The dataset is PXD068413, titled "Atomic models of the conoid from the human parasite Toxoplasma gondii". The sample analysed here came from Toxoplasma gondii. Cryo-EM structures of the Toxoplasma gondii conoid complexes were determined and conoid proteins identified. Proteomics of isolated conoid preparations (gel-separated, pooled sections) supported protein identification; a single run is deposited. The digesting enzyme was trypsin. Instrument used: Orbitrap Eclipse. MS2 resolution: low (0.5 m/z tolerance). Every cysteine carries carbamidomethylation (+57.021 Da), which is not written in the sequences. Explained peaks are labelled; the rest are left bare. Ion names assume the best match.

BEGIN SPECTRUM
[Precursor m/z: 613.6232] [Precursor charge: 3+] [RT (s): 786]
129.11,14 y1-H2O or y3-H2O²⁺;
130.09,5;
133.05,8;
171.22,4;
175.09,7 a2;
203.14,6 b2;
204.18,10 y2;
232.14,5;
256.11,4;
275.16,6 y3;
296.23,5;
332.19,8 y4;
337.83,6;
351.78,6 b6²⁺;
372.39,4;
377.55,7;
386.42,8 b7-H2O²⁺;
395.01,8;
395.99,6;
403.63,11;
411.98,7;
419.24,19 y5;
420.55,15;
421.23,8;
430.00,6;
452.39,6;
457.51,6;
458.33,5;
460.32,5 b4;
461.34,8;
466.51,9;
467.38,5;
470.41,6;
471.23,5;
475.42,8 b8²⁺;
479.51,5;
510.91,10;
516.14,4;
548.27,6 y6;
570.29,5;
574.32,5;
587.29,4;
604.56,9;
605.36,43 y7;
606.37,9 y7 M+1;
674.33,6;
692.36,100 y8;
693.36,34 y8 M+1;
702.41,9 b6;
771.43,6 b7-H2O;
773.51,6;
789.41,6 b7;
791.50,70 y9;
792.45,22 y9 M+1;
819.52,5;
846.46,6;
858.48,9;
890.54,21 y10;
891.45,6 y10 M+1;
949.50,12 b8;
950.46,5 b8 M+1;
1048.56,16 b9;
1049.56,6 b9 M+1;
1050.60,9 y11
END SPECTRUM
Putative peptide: TTKENQSCVVSGESGAGK, very high
Calculated monoisotopic mass: 1837.8476 Da; Backbone bonds with an ion: 13 of 17; Protein: Myosin H (TGME49_243250, A0A125YQD4); Location: 171-188; Neutral mass: 1837.848 Da; Order taken from the database: K3-E4, N5-Q6, G17-K18